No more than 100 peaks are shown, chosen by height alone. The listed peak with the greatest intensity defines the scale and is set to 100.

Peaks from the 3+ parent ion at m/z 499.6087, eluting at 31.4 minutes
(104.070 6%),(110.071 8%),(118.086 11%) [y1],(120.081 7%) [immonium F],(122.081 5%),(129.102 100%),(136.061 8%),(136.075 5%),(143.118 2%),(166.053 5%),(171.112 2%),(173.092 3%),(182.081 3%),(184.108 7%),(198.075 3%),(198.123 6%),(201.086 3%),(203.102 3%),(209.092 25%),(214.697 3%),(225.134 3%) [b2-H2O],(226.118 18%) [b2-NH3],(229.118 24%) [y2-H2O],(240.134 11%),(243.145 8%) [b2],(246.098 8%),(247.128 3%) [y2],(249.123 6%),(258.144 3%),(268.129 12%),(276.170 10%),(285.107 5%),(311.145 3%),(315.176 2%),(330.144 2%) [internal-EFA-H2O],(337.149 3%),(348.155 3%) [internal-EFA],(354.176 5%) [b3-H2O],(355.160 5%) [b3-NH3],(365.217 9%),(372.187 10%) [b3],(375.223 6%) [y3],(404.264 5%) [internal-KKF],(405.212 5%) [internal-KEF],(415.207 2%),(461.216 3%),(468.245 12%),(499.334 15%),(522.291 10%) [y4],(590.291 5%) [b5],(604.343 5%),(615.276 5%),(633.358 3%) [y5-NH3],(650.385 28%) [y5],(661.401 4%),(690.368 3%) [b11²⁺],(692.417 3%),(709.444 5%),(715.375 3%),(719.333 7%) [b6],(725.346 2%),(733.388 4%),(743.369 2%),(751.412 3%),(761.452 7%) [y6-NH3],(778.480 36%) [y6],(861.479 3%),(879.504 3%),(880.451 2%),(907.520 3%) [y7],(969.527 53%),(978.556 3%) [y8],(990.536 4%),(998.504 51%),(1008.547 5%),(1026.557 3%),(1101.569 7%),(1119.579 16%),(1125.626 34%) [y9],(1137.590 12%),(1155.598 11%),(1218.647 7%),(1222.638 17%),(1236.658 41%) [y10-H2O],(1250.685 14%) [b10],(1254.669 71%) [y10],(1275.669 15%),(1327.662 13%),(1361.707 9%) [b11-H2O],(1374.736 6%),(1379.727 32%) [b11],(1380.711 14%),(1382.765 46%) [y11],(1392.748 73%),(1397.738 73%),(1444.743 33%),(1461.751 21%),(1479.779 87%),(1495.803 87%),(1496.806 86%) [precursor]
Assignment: NKEFAEKKFKEV - 99%
Molecular formula: C69H109N17O20
Explained intensity: 37%
Cleavages seen: 11 of 11
Source protein: DnaJ homolog subfamily B member 2 (DNAJB2, P25686)
Position in protein: 38-49
Protein's organism: Homo sapiens
Observed mass: 1495.804 Da

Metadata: Species in the dataset: Homo sapiens and Human immunodeficiency virus 1. Recorded for this sample: strain: CD4.221-C*12:02; material: B lymphoblastoid cells; treatment: HIV-1 NL4-3 infection; genotype: virus wild type; time: 3 days post infection; extract: HLA class I peptides (W6/32 immunoprecipitation); fraction: even fraction pool. Take into account that no protease digestion was applied to these peptides. The instrument used was Q Exactive HF.